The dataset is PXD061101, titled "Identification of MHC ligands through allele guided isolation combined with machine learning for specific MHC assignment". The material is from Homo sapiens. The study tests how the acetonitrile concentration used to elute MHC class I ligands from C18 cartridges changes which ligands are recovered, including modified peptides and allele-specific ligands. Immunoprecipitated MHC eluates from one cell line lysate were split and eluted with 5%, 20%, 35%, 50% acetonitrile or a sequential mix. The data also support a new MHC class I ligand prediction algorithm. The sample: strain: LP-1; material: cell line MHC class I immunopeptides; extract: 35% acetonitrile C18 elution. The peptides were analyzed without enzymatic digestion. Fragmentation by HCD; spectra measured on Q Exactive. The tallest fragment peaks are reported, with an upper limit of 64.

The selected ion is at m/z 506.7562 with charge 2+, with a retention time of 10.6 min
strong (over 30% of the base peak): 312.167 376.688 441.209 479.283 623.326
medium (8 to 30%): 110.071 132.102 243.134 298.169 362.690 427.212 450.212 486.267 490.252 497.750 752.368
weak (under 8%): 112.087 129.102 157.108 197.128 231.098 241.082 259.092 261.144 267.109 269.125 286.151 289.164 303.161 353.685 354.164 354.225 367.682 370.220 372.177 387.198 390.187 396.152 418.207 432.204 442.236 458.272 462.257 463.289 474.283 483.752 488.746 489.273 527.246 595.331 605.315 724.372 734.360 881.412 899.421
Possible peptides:
- ERTVHEEL (99%)
Mods: none
Molecular formula: C42H69N13O16
Bonds covered: 7 of 7
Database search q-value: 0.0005
Taxon: Homo sapiens
Observed mass: 1011.498 Da
Identified fragments: {"441.209": "b(7)^2", "376.688": "b(6)^2", "312.167": "b(5)^2", "623.326": "b(5)", "497.750": "precursor-H2O^2", "243.134": "y(2)-H2O", "110.071": "imm(H)", "486.267": "b(4)", "752.368": "b(6)", "132.102": "y(1)", "432.204": "b(7)-H2O^2", "259.092": "internal EE", "595.331": "a(5)", "442.236": "y(7)^2", "241.082": "internal EE-H2O", "527.246": "y(4)", "458.272": "a(4)", "367.682": "b(6)-H2O^2", "881.412": "b(7)", "372.177": "y(3)-H2O", "231.098": "internal EE-CO", "112.087": "imm(R-NH3)", "267.109": "internal HE", "724.372": "a(6)", "261.144": "y(2)", "303.161": "b(5)-H2O^2", "286.151": "b(2)", "269.125": "b(2)-NH3", "390.187": "y(3)", "387.198": "b(3)", "396.152": "internal HEE", "605.315": "b(5)-H2O", "734.360": "b(6)-H2O"}